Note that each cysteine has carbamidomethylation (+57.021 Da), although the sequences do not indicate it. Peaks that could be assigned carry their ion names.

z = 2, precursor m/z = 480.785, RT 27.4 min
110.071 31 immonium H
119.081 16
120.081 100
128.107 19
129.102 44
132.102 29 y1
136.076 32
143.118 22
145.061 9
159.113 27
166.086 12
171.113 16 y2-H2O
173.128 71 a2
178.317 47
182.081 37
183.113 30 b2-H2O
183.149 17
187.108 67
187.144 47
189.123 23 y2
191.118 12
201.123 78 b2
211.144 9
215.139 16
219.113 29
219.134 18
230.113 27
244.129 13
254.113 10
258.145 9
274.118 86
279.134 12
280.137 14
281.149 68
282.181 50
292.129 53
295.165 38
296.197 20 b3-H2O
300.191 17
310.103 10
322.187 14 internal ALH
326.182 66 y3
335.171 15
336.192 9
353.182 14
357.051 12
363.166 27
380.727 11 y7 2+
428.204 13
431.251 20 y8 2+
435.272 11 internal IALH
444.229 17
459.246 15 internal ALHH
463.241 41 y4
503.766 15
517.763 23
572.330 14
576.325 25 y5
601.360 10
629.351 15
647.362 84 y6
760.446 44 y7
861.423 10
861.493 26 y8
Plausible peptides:
1. VTIALHHGL 0.99
Mods: none; Calculated mass: 959.5553 Da; Share of listed intensity explained: 36%; Measured neutral mass: 959.555 Da

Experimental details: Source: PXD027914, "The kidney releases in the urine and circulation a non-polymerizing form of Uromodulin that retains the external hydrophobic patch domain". Sample species: Homo sapiens. Sample details: method: Orbitrap Fusion Lumos, chymotrypsin digest, EThcD. Proteolytic enzyme: chymotrypsin. Fragmentation mode: HCD.